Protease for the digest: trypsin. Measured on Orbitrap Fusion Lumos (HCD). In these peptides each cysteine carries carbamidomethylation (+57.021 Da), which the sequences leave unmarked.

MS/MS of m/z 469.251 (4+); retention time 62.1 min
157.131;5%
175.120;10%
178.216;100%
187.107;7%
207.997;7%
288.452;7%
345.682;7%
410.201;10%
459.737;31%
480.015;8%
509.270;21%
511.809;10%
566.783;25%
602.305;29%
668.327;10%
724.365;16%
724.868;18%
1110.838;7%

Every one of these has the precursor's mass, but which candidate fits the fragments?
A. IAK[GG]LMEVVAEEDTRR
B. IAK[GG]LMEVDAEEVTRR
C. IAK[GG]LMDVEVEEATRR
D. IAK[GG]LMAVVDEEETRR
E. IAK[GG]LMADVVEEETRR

Candidate E, IAK[GG]LMADVVEEETRR. Matched b and y ions: 3 for A, 3 for B, 3 for C, 6 for D and 8 for E.

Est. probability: 0.99
Fragment ions:
y7++	459.74
y10++	602.31
y9++	566.78
y8++	509.27
y12++ isotope	724.87
y12++	724.37
y1	175.12
y6++	410.20
y5++	345.68
a2	157.13